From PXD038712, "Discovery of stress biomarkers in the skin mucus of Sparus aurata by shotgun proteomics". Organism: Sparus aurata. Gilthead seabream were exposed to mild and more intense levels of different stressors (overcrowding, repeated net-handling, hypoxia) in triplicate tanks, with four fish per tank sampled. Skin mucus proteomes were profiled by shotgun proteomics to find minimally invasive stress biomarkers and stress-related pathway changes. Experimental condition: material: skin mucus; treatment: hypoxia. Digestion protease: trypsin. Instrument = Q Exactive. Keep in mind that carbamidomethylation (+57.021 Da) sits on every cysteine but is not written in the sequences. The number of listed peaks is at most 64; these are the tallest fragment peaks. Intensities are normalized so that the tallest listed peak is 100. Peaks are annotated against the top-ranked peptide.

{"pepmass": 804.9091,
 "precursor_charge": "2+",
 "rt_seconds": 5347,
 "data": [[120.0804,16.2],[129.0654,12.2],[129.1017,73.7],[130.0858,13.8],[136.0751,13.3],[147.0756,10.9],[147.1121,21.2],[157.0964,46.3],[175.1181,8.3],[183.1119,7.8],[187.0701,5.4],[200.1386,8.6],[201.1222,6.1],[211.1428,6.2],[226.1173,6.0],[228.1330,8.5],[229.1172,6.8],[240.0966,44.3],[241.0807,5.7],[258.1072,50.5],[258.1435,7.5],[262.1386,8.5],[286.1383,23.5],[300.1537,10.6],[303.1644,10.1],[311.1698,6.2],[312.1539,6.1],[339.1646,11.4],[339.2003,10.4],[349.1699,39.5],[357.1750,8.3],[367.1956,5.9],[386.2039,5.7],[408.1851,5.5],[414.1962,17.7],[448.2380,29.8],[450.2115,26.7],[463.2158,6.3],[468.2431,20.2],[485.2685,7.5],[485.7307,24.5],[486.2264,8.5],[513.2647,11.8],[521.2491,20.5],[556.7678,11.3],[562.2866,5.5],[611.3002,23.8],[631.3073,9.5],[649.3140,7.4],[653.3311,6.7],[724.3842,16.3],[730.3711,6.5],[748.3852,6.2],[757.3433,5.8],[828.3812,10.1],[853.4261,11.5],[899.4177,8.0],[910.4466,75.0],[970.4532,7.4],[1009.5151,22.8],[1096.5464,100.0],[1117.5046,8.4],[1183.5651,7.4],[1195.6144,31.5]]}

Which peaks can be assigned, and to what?
147.1121 -> y1 +K, 262.1386 -> y2 +D, 349.1699 -> y3 +S, 448.2380 -> y4 +V, 611.3002 -> y5 +Y, 724.3842 -> y6 +L, 853.4261 -> y7 +E, 910.4466 -> y8 +G, 1009.5151 -> y9 +V, 1096.5464 -> y10 +S, 1195.6144 -> y11 +V, 157.0964 -> b2 +GV, 286.1383 -> b3 +E, 414.1962 -> b4 +Q, 513.2647 -> b5 +V, 130.0858 -> y1-NH3, 653.3311 -> y12-H2O++, 129.1017 -> a2, 258.1435 -> a3, 386.2039 -> a4, 485.2685 -> a5, 187.0701 -> int. GE, 200.1386 -> int. QV-CO, 201.1222 -> int. VE-CO, 228.1330 -> int. QV, 229.1172 -> int. VE, 240.0966 -> int. EQ-H2O, 258.1072 -> int. EQ, 300.1537 -> int. GEL, 339.1646 -> int. VEQ-H2O, 357.1750 -> int. VEQ, 463.2158 -> int. GELY, 136.0751 -> immonium Y

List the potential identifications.
1. GVEQVSVGELYVSDK: almost certain